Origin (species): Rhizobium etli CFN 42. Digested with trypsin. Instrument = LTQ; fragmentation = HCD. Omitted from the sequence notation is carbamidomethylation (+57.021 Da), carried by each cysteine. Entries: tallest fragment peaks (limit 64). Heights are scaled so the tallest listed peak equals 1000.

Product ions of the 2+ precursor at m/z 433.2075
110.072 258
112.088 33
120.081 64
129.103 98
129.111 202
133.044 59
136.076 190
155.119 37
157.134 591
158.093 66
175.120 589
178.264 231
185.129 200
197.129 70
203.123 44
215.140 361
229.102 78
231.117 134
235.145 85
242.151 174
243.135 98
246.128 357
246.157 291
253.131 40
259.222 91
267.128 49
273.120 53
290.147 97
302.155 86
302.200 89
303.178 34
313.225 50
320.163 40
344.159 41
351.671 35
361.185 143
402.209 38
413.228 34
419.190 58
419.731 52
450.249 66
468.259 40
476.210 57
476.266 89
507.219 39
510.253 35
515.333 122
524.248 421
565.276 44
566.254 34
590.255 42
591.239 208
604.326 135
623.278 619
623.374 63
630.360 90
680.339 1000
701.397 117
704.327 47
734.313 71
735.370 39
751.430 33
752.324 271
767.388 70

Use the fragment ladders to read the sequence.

Taking the precursor at m/z 433.2075 with its charge of 2+, we get a neutral mass of 864.400 Da.

Take water plus a proton (19.018) as the start and read the y series from the C-terminus:
y1 175.120: +156.102 = R
y2 290.147: +115.027 = D
y3 419.190: +129.043 = E
y4 566.254: +147.064 = F
y5 623.278: +57.024 = G
y6 752.324: +129.046 = E
Step from the final y ion to the whole peptide (MH+): 113.08 = L/I

The matched peptide reads LEGFEDR and has a calculated mass of 864.398 Da. The masses do not tell L from I, so that choice is not read from the ladders.

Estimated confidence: 0.99
Fragment ions: imm R-NH3 112.09, imm F 120.08, y1-NH3 158.09, y1 175.12, a2 215.14, b2 243.14, y2-NH3 273.12, y2 290.15, y3 419.19, y4 566.25, y5 623.28, y6-H2O 734.31, y6 752.32